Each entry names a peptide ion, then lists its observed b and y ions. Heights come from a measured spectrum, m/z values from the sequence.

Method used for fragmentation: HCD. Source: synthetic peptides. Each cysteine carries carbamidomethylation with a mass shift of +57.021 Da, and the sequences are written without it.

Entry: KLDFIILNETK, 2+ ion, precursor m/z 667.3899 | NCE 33
147.113 43 y1
242.186 17 b2
248.160 47 y2
357.213 32 b3
377.203 5 y3
491.246 47 y4
504.282 11 b4
604.330 61 y5
617.366 26 b5
717.414 69 y6
730.450 26 b6
830.498 39 y7
843.534 13 b7
957.577 11 b8
977.567 45 y8
1086.619 11 b9
1092.594 100 y9
1187.667 5 b10
1205.678 47 y10

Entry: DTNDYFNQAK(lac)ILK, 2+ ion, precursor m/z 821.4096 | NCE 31
147.113 100 y1
217.082 63 b2
260.197 36 y2
331.125 14 b3
373.281 19 y3
446.152 53 b4
517.306 6 y8^2
573.397 24 y4
609.215 8 b5
644.434 20 y5
748.357 1 b12^2
756.284 2 b6
763.896 10 y12^2
772.493 10 y6
870.326 1 b7
886.536 55 y7
1033.604 66 y8
1069.422 10 b9
1196.667 39 y9
1269.538 2 b10
1311.694 9 y10
1382.622 2 b11
1425.737 7 y11

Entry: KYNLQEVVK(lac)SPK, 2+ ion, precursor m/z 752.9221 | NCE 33
147.113 37 y1
244.166 100 y2
292.166 24 b2
331.198 70 y3
406.208 18 b3
519.293 13 b4
531.314 41 y4
630.382 41 y5
729.451 26 y6
776.394 10 b6
858.493 48 y7
875.462 14 b7
974.531 34 b8
986.552 58 y8
1099.636 35 y9
1174.647 23 b9
1213.679 67 y10
1261.679 18 b10
1376.742 45 y11

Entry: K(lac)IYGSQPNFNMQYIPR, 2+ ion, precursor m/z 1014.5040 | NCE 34
175.119 100 y1
272.172 65 y2
314.207 13 b2
385.256 14 y3
548.319 11 y4
1182.572 12 y9
1643.752 21 b13

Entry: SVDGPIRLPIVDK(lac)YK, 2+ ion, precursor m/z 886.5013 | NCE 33
147.113 28 y1
187.108 11 b2
302.135 3 b3
310.176 45 y2
468.269 4 b9^2
510.292 40 y3
625.319 23 y4
707.427 4 y11^2
724.388 11 y5
725.394 16 b7
735.938 100 y12^2
793.451 7 y13^2
838.478 13 b8
934.524 17 y7
935.531 9 b9
1047.609 6 y8
1048.615 22 b10
1147.683 25 b11
1262.710 91 b12
1462.826 31 b13
1585.895 4 y13
1625.890 15 b14

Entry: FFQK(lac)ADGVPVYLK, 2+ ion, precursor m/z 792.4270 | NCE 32
147.113 30 y1
260.197 14 y2
295.144 33 b2
423.203 11 b3
423.260 19 y3
581.329 5 y10^2
619.381 100 y5
623.319 5 b4
694.356 5 b5
718.450 6 y6
718.893 1 y12^2
775.471 18 y7
809.383 1 b6
866.404 1 b7
890.498 18 y8
961.535 33 y9
965.473 6 b8
1161.651 10 y10
1289.710 5 y11
1324.657 1 b11

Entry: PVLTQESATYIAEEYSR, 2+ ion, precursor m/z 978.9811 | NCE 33
175.119 48 y1
197.128 100 b2
310.213 37 b3
411.260 11 b4
425.214 12 y3
554.257 13 y4
668.361 7 b6
683.299 8 y5
754.337 25 y6
867.421 11 y7
1030.484 57 y8
1131.532 17 y9
1202.569 23 y10
1289.601 25 y11
1418.643 18 y12
1647.750 11 y14

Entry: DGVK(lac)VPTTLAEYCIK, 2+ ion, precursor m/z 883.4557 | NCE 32
147.113 63 y1
173.056 5 b2
260.197 13 y2
272.124 48 b3
385.208 46 b7^2
448.731 27 y7^2
472.240 100 b4
571.309 3 b5
583.291 11 y4
592.314 10 b11^2
647.839 12 y11^2
668.361 2 b6
769.409 9 b7
896.455 6 y7
997.502 2 y8
1294.671 2 y11

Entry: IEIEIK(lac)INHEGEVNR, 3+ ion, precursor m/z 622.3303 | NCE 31
175.119 88 y1
243.134 100 b2
259.140 8 y4^2
289.162 10 y2
420.702 2 y7^2
477.723 6 y8^2
485.261 22 b4
517.273 4 y4
534.265 20 y9^2
574.294 36 y5
634.323 49 y10^2
690.865 47 y11^2
703.337 5 y6
739.380 4 b12^2
755.386 27 y12^2
811.928 48 y13^2
840.396 19 y7
876.450 33 y14^2
954.439 32 y8
1067.523 25 y9
1267.639 13 y10
1380.723 6 y11

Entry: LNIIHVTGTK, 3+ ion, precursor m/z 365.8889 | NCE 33
147.113 100 y1
228.134 71 b2
248.160 17 y2
305.182 26 y3
321.682 78 y6^2
341.218 12 b3
378.224 17 y7^2
406.230 90 y4
505.298 69 y5
591.361 10 b5
642.357 70 y6
755.441 35 y7

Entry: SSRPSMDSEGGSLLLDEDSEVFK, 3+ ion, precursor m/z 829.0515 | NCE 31
147.113 24 y1
175.071 2 b2
197.128 3 y3^2
294.181 33 y2
331.172 21 b3
393.250 21 y3
428.225 3 b4
489.203 11 b9^2
515.257 5 b5
517.714 11 b10^2
522.292 10 y4
541.256 2 y9^2
546.225 20 b11^2
589.741 33 b12^2
597.798 5 y10^2
609.324 34 y5
646.283 31 b13^2
654.340 3 y11^2
702.825 13 b14^2
724.351 14 y6
761.325 24 b7
848.357 11 b8
853.394 28 y7
968.421 100 y8
977.399 19 b9
982.431 2 b19^2
1034.421 12 b10
1046.952 1 b20^2
1081.505 90 y9
1091.442 7 b11
1178.474 35 b12
1194.589 45 y10
1291.558 36 b13
1307.673 2 y11
1394.705 2 y12
1404.642 12 b14
1451.726 1 y13
1517.726 1 b15